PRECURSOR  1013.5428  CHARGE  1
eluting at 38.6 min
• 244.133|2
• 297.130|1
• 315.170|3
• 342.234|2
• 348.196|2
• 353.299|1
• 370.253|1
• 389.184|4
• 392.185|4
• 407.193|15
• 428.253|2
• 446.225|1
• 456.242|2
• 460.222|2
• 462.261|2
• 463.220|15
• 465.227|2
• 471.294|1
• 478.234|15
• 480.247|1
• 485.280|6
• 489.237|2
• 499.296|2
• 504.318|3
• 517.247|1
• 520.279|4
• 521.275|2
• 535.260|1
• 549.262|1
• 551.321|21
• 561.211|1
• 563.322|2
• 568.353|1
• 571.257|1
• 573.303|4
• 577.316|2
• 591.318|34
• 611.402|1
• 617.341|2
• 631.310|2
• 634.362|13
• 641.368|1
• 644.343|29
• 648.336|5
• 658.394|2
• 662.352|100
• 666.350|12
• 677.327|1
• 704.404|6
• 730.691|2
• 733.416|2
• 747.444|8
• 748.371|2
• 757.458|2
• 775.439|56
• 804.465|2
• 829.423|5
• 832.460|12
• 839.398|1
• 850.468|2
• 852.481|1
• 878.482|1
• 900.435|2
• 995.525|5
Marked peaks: 551.321 y5, 666.350 y6, 829.423 y7, 348.196 b3, 463.220 b4, 591.318 b5, 662.352 b6, 775.439 b7, 832.460 b8, 648.336 y6-H2O, 573.303 b5-H2O, 644.343 b6-H2O, 563.322 a5, 634.362 a6, 747.444 a7, 804.465 a8, 995.525 parent-H2O, 244.133 int. DK, 315.170 int. DKA, 370.253 int. KALG, 392.185 int. LYD, 407.193 int. YDK, 428.253 int. DKAL, 478.234 int. YDKA, 520.279 int. LYDK, 521.275 int. LYDK M+1
Peptide call: ALYDKALGY, 0.99
Modified residues: none
Chemical formula: C48H72N10O14
Monoisotopic mass: 1012.5229 Da
Precursor error: +12.4 ppm
Backbone bonds with an ion: 7 of 8
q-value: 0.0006
From protein: Tetratricopeptide repeat protein 22 (TTC22, Q5TAA0)
Protein positions: 178-186
Protein's organism: Homo sapiens
Measured neutral mass: 1012.536 Da
Order not fixed by the main ion series: A1-L2

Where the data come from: Sample: Homo sapiens. Recorded for this sample: material: pancreatic islets; clinical group: non-diabetic donor; treatment: none (untreated); extract: HLA class I-bound peptides (W6/32 immunoprecipitation). No protease was added before measurement. The data come from timsTOF SCP.